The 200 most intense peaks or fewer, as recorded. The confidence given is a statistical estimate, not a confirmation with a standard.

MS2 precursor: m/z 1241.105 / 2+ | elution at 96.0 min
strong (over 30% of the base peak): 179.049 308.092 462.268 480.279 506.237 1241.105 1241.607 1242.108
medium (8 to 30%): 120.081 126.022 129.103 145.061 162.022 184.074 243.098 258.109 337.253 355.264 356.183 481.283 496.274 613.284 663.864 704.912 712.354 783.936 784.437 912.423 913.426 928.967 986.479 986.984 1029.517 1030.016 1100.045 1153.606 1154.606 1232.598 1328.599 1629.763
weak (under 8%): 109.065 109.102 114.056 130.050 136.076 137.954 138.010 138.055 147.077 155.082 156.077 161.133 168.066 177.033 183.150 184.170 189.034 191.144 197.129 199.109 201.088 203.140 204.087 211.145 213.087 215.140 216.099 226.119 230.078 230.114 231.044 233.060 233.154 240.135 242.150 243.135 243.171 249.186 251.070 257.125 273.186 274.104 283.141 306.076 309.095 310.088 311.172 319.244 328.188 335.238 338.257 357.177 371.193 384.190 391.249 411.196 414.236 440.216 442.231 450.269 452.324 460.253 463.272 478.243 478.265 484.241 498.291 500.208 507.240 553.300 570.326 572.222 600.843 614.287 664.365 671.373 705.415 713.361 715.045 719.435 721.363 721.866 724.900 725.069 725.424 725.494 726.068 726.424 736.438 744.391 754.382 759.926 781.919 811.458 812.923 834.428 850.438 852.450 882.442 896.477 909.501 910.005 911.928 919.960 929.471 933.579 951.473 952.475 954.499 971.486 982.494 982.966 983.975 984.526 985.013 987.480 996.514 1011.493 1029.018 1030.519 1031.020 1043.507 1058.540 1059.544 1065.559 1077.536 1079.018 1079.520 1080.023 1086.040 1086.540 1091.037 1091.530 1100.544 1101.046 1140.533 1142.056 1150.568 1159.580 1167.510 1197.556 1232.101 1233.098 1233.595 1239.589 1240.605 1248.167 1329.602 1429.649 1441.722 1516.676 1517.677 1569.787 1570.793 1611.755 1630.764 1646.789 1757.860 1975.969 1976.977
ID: (ac)-SYGRPPPDVEGMTSLKVDNLTY (confidence 99%)
Modifications: acetylation on the N-terminus
Calculated mass: 2480.1893 Da
Matched intensity: 39%
Ions assigned: {"130.050": "b1", "136.076": "imm(Y)", "442.231": "VDNL internal", "478.243": "a4", "506.237": "b4", "507.240": "b4 isotope", "852.450": "y7", "912.423": "b8", "913.426": "b8 isotope", "919.960": "b17-H2O++", "928.967": "b17++", "929.471": "b17++ isotope", "986.479": "b18++", "986.984": "b18++ isotope", "987.480": "b18++ 2nd isotope", "1011.493": "b9", "1043.507": "b19++", "1086.040": "y20-H2O++", "1086.540": "y20-NH3++", "1091.037": "b20-H2O++", "1091.530": "b20-NH3++", "1100.045": "b20++", "1100.544": "b20++ isotope", "1101.046": "b20++ 2nd isotope", "1140.533": "b10", "1142.056": "b21-NH3++", "1150.568": "b21++", "1153.606": "y10", "1154.606": "y10 isotope", "1197.556": "b11", "1232.101": "parent-H2O++", "1232.598": "parent-NH3++", "1233.098": "parent-NH3++ isotope", "1233.595": "parent-NH3++ 2nd isotope", "1241.105": "parent++", "1241.607": "parent++ isotope", "1242.108": "parent++ 2nd isotope", "1328.599": "b12", "1329.602": "b12 isotope", "1429.649": "b13", "1516.676": "b14", "1517.677": "b14 isotope", "1569.787": "y14", "1570.793": "y14 isotope", "1611.755": "b15-H2O", "1629.763": "b15", "1630.764": "b15 isotope", "1757.860": "b16", "1975.969": "y18"}

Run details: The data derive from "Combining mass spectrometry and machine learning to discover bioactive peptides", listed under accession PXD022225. The sample was sourced from Mus musculus. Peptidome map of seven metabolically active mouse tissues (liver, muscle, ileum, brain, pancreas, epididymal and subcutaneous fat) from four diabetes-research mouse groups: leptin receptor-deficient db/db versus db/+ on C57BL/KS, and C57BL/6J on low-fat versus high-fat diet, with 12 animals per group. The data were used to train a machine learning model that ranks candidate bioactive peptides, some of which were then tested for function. Recorded for this sample: material: liver; strain: C57BL/KS; genotype: Lepr db/+; health: lean control; time: age 15 weeks. The peptides were not produced by a protease digestion step. Fragment ions were generated by HCD.